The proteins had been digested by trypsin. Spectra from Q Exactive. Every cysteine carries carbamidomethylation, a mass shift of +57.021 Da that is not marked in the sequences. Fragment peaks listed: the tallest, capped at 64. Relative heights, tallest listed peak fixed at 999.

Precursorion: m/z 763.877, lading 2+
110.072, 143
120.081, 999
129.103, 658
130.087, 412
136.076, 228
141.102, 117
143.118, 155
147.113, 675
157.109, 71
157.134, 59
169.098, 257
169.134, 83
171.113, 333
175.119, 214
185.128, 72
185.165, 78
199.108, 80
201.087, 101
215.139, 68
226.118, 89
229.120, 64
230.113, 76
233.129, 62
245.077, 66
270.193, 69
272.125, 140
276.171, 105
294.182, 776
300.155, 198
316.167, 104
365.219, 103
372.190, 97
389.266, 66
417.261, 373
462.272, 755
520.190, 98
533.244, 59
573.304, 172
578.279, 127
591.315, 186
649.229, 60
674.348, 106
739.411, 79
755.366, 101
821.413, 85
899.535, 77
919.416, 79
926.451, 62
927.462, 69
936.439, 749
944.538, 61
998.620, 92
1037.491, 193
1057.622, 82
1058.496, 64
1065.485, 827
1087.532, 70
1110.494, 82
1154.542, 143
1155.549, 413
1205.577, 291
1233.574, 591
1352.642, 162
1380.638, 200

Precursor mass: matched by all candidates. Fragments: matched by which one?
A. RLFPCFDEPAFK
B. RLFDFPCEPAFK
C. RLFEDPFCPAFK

Answer: A (RLFPCFDEPAFK). For the b and y ions, the match counts are 15 for A, 13 for B and 11 for C.

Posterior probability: 99%
Fragment assignments:
| m/z | ion |
|---|---|
| 120.081 | Imm-F |
| 129.103 | y1-H2O |
| 130.087 | y1-NH3 |
| 141.102 | int. PA-CO |
| 147.113 | y1 |
| 169.098 | int. PA |
| 245.077 | int. DE |
| 270.193 | b2 |
| 276.171 | y2-H2O |
| 294.182 | y2 |
| 316.167 | int. PAF |
| 365.219 | y3 |
| 389.266 | a3 |
| 417.261 | b3 |
| 462.272 | y4 |
| 520.190 | int. PCFD |
| 533.244 | b8(2+) |
| 573.304 | y5-H2O |
| 591.315 | y5 |
| 649.229 | int. PCFDE |
| 674.348 | b5 |
| 755.366 | prec-NH3(2+) |
| 821.413 | b6 |
| 919.416 | b7-NH3 |
| 936.439 | b7 |
| 1037.491 | a8 |
| 1065.485 | b8 |
| 1110.494 | y9 |
| 1205.577 | a10 |
| 1233.574 | b10 |
| 1352.642 | y11-H2O |
| 1380.638 | b11 |
Probable co-eluting peptide: TGAAAVIIGNEVLTAK (2+, m/z 764.44): b3 230.113, b5 372.190, y9 944.538, y10 1057.622